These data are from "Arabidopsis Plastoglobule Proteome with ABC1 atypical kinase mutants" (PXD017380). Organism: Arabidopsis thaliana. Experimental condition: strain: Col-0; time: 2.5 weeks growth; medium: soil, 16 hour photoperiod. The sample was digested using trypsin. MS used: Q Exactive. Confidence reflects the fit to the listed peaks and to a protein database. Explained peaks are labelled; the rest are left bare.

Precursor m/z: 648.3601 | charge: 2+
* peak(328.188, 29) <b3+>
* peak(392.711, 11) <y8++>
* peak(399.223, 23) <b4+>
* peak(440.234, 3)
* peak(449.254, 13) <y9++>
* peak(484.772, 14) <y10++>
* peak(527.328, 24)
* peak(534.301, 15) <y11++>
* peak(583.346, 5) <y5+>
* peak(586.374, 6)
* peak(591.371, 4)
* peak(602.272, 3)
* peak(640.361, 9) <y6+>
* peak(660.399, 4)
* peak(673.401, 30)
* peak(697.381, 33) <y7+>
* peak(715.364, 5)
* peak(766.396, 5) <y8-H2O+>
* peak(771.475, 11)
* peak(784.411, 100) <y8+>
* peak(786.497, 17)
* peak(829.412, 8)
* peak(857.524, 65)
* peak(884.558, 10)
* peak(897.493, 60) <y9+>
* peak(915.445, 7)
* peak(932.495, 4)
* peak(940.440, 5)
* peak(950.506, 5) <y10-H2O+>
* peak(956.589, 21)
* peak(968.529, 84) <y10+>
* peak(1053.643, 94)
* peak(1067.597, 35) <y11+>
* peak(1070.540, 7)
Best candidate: DIVALSGGHTLGR, probability 0.99
PTMs: none | Molecular formula: C55H94N18O18 | Theoretical neutral mass: 1294.6993 Da | Backbone bonds with an ion: 7 of 12 | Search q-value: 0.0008 | Order not shown by the fragments: D1-I2, H9-R13